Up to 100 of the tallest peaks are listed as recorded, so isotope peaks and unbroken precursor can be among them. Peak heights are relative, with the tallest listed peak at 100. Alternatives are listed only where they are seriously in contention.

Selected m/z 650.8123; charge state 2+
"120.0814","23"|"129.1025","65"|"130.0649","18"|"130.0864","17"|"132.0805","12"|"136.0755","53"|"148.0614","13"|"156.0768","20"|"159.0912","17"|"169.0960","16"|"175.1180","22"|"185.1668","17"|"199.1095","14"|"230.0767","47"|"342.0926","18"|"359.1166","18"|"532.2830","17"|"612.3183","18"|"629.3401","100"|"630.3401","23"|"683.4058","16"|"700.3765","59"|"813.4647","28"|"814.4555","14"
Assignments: 136.08: imm Y | 169.10: int. AP | 175.12: y1 | 230.08: b2 | 342.09: b3-NH3 | 359.12: b3 | 532.28: y4 | 612.32: y5-NH3 | 629.34: y5 | 630.34: y5 isotope | 700.38: y6 | 813.46: y7
Peptide call: DNEEIAPPYPR, 99%
PTMs: none | Formula: C57H85N15O20 | Theoretical neutral mass: 1299.6095 Da | Explained intensity: 63% | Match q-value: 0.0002 | Order taken from the database: D1-N2, P8-P10

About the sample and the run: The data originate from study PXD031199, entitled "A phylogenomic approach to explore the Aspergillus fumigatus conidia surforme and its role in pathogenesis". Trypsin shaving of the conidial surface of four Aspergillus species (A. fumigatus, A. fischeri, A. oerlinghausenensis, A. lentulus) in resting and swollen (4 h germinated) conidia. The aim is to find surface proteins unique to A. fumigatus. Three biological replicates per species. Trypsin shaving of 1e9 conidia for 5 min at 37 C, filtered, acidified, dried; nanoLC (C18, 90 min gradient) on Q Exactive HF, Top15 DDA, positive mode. The sample: material: conidial surface peptides (trypsin shaving); medium: potato dextrose agar. The sample was digested using trypsin. The data come from Q Exactive HF.